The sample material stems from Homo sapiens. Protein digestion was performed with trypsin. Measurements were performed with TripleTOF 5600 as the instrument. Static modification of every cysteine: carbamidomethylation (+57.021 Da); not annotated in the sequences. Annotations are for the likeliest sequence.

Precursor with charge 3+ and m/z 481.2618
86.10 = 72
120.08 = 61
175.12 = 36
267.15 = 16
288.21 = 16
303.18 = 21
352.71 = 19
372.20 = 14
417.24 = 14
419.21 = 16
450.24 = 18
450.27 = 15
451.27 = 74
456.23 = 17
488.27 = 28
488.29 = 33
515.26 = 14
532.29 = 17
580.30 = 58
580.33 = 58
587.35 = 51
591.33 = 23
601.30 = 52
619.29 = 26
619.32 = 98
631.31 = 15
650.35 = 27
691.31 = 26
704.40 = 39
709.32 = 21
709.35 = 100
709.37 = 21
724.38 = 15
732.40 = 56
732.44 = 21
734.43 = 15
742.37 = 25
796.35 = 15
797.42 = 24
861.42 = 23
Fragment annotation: y1+ 175.12, y3+ 417.24, y5+ 587.35, y8++ 450.27, b7+ 742.37, b7-H2O+ 724.38, imm(L/I) 86.10
Sequence: TQALEAQIVALER
Chance of being right: 90%
Other possibilities: none close
Elemental formula: C62H108N18O21
Precursor mass error: -20.8 ppm
Explained intensity: 17%
Bond coverage: 5 of 12
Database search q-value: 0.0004
Protein: Golgin subfamily A member 1 (GOLGA1, Q92805)
Location: 412-424
Taxon: Homo sapiens
Observed mass: 1440.764 Da
Residues whose order the peaks leave open: T1-E5, A6-Q7, V9-A10, L11-E12